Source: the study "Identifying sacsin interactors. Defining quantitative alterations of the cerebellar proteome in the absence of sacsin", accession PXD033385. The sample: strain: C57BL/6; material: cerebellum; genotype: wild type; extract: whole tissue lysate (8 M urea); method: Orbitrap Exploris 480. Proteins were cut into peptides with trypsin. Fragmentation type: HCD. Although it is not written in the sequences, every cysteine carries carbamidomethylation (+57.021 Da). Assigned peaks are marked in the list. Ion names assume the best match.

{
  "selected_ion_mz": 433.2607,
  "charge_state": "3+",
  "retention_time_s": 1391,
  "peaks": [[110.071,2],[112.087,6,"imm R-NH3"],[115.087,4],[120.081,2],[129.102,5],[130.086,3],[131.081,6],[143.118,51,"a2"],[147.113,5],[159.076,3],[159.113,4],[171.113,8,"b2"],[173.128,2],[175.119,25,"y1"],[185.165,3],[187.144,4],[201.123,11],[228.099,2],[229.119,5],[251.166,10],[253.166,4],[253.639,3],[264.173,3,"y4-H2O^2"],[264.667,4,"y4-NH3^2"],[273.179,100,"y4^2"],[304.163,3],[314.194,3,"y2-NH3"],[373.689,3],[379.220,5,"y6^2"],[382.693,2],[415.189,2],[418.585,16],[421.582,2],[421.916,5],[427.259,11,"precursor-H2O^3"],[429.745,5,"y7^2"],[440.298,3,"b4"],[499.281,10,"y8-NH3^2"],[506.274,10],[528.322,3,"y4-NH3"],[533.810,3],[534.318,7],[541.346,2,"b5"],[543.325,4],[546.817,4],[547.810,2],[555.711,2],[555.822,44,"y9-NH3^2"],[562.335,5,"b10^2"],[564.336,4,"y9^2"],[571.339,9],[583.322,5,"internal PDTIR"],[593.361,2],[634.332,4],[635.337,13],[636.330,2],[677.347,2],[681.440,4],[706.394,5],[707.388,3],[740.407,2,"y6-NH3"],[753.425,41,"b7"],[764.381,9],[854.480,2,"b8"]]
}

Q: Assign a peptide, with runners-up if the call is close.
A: GILRTPDTIRR (confident, 99%)

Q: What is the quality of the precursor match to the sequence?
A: The m/z calculates to 433.2615, so the error is -1.8 ppm.

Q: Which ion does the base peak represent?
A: Assignment for m/z 273.179: y4^2, i.e. the last 4 residues (TIRR), charge 2+.

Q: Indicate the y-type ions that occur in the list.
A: y1, y4, y6, y7 and y9.

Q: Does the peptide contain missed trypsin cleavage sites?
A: Cleavage was missed after R4 and R10, for a total of 2.